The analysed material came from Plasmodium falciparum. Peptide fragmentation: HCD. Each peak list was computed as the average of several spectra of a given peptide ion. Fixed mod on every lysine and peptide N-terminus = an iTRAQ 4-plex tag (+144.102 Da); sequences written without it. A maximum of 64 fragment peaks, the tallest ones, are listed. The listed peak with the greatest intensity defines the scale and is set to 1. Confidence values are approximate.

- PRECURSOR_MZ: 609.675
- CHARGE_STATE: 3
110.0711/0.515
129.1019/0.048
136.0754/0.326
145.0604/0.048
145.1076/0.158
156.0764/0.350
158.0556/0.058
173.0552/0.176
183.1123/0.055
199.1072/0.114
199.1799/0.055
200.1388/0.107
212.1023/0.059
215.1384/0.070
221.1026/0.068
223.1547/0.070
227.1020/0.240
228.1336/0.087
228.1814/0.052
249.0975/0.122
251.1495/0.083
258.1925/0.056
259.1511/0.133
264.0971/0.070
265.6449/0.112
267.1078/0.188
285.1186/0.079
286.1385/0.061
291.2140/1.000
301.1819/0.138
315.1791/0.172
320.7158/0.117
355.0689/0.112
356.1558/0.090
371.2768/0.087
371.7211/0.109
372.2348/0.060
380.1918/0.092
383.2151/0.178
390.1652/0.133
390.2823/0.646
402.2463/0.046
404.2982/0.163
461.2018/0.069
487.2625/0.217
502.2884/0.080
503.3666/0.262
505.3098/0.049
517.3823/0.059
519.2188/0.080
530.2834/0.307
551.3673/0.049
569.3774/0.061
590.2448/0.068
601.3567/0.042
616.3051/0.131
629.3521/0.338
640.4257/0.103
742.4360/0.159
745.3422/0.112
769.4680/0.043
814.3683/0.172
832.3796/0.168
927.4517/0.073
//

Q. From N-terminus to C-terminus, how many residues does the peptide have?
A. 13 residues.

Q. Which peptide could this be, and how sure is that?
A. NIDEESILEHLVK [confident, 99%]

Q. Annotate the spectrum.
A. 110.0711 = H immonium, 145.1076 = intact tag, 223.1547 = HL-CO internal, 249.0975 = EH-H2O internal, 251.1495 = HL internal, 259.1511 = b1, 267.1078 = EH internal, 291.2140 = y1, 320.7158 = y4^2+, 372.2348 = b2, 380.1918 = LEH internal, 390.2823 = y2, 487.2625 = b3, 503.3666 = y3, 616.3051 = b4, 640.4257 = y4, 745.3422 = b5, 769.4680 = y5, 814.3683 = b6-H2O, 832.3796 = b6, 927.4517 = b7-H2O

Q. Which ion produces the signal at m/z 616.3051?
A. m/z 616.3051 is identified as b4, representing the first 4 residues (NIDE), charge 1+.

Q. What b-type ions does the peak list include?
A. b1, b2, b3, b4, b5 and b6.

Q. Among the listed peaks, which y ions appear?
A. y1, y2, y3, y4 and y5.